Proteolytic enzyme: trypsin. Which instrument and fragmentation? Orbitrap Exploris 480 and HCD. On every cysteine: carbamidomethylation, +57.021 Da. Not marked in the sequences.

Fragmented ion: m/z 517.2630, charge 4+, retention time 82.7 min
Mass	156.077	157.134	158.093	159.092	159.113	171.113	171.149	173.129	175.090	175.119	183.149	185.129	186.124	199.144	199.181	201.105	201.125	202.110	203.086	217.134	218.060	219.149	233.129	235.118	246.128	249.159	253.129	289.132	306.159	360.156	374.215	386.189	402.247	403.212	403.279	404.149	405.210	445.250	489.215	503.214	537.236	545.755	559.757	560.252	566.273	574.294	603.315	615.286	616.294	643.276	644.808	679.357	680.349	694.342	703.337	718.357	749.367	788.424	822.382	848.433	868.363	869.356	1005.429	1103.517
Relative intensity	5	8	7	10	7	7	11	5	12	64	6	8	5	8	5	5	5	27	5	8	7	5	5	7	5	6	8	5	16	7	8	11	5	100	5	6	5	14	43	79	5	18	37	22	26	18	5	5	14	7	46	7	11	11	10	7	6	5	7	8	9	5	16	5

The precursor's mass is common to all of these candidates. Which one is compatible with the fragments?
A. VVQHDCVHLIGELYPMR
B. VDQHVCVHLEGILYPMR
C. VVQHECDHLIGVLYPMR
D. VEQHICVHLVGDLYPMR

C, which is VVQHECDHLIGVLYPMR. b and y ions matched: 8 for A, 7 for B, 14 for C and 7 for D.

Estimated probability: 99%
Assignments: 158.093 y1-NH3, 171.113 int. IG, 171.149 a2, 175.119 y1, 199.144 b2, 202.110 y3++, 289.132 y2-NH3, 306.159 y2, 386.189 y3-NH3, 403.212 y3, 503.214 b8++, 559.757 b9++, 566.273 y4, 616.294 b10++, 644.808 b11++, 679.357 y5, 694.342 b12++, 868.363 b7, 1005.429 b8